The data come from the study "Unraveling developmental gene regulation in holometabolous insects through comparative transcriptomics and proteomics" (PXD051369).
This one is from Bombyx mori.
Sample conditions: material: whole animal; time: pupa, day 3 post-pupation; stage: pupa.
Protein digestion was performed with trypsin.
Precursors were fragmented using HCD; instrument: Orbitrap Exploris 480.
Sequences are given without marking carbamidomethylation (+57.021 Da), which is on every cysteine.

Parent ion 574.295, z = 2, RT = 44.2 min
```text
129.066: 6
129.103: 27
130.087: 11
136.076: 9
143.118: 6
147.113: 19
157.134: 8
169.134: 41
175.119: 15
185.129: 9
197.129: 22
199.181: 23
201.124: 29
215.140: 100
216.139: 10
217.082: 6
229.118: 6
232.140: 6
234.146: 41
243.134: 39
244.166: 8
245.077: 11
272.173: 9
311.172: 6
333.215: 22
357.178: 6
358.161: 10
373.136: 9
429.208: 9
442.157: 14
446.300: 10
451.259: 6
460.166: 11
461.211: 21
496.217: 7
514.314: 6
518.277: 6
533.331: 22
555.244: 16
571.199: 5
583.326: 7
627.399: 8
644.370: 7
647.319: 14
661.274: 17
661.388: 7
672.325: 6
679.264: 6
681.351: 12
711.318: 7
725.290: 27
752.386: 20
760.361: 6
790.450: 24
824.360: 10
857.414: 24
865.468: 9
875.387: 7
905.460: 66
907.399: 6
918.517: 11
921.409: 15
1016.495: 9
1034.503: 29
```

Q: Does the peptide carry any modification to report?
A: No, there is none to report.

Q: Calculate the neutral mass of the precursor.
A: A neutral mass of 1146.575 Da follows from (m/z − 1.00728) × 2.

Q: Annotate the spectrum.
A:
* 129.103 = y1-H2O
* 130.087 = y1-NH3
* 147.113 = y1
* 215.140 = a2
* 234.146 = y2
* 243.134 = b2
* 333.215 = y3
* 358.161 = b3
* 373.136 = int(DEQ)
* 446.300 = y4
* 460.166 = int(DEQS)
* 533.331 = y5
* 661.388 = y6
* 905.460 = y8
* 1016.495 = y9-H2O
* 1034.503 = y9

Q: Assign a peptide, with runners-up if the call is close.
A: LEDEQSLVSK, probability 0.99

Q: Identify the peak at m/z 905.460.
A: m/z: 905.460 | Ion: y8 | Description: the last 8 residues (DEQSLVSK), charge 1+

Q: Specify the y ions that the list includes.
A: y1, y2, y3, y4, y5, y6, y8 and y9.

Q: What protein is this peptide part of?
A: Myosin heavy chain, muscle (A0A8R2LWZ0), residues 1099 to 1108; the same sequence is also encoded elsewhere (other genes: 28).

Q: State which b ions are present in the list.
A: b2 and b3.